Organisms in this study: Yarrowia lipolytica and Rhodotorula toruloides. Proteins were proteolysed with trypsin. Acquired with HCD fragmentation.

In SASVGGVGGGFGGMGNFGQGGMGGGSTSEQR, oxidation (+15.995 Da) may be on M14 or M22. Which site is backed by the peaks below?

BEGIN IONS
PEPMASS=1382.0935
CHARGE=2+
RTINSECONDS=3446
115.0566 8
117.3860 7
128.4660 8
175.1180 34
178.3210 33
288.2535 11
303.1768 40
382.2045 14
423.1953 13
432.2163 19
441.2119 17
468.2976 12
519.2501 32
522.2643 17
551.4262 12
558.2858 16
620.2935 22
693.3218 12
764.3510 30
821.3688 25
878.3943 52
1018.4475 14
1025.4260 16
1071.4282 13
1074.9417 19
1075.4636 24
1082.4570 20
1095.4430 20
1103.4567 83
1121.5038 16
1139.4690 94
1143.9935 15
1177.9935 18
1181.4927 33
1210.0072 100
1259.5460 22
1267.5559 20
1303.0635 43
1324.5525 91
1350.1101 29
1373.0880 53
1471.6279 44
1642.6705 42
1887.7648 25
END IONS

y12 at 1139.4690, y14 at 1324.5525 and y15 at 1471.6279: consistent with M22, not with M14. With the modification at M22, the peptide reads SASVGGVGGGFGGMGNFGQGGM(ox)GGGSTSEQR.

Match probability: 0.99
Peak assignments:
- 175.1180: y1
- 303.1768: y2
- 432.2163: y3
- 441.2119: b6-H2O
- 519.2501: y4
- 558.2858: b7
- 620.2935: y5
- 764.3510: y7
- 821.3688: y8
- 878.3943: y9
- 1018.4475: y11-CH4SO
- 1025.4260: y10
- 1074.9417: y23++
- 1082.4570: y11
- 1103.4567: y24++
- 1121.5038: b14
- 1139.4690: y12
- 1143.9935: y25-H2O++
- 1181.4927: y26++
- 1210.0072: y27++
- 1259.5460: y28++
- 1303.0635: y29++
- 1324.5525: y14
- 1373.0880: p-H2O++
- 1471.6279: y15
- 1642.6705: y17
- 1887.7648: y20